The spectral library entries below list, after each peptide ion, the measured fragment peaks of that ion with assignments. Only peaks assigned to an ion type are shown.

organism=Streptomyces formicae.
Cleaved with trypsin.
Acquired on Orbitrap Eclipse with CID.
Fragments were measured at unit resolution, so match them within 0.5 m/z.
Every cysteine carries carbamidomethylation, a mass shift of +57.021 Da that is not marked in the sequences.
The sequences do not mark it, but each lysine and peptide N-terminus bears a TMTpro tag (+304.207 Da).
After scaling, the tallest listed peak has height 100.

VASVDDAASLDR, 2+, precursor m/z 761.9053
376.2	8 (a_1)
404.3	47 (b_1)
475.3	19 (b_2)
562.4	8 (b_3)
632.4	100 (y_6)
633.2	9 (y_6 13C)
747.4	70 (y_7)
752.9	58 (precursor-H2O^2)
776.5	60 (b_5)
862.5	10 (y_8)
891.5	97 (b_6)
892.4	7 (b_6 13C)
962.5	14 (b_7)
1033.5	10 (b_8)
1048.5	25 (y_10)
1102.6	9 (b_9-H2O)
1119.5	82 (y_11)
1348.7	51 (b_11)
1349.6	12 (b_11 13C)
Confidence in the match: firm

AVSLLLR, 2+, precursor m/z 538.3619
175.1	22 (y_1)
271.2	18 (y_2-NH3)
376.2	14 (b_1)
384.3	7 (y_3-NH3)
475.3	13 (b_2)
529.4	46 (precursor-H2O^2)
562.3	8 (b_3)
601.4	11 (y_5)
675.5	47 (b_4)
700.5	23 (y_6)
771.5	8 (b_5-NH3)
788.6	100 (b_5)
901.6	65 (b_6)
Confidence in the match: good

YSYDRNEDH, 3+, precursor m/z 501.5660
156.0	8 (y_1)
253.0	6 (y_2-H2O)
271.0	6 (y_2)
335.6	11 (y_5^2)
468.3	4 (b_1)
486.2	11 (b_5-H2O^2)
495.2	6 (b_5^2)
555.3	4 (b_2)
616.8	25 (b_7^2)
674.4	100 (b_8^2)
833.4	7 (b_4)
Confidence in the match: firm

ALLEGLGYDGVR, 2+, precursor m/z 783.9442
331.2	49 (y_3)
376.2	14 (b_1)
489.3	15 (b_2)
602.4	16 (b_3)
666.2	10 (y_6)
731.4	40 (b_4)
774.9	34 (precursor-H2O^2)
788.5	6 (b_5)
836.4	31 (y_8)
837.3	7 (y_8 13C)
901.6	16 (b_6)
958.6	7 (b_7)
965.5	18 (y_9)
1078.6	22 (y_10)
1121.6	9 (b_8)
1191.6	26 (y_11)
1236.7	100 (b_9)
1237.6	12 (b_9 13C)
1392.7	9 (b_11)
Confidence in the match: firm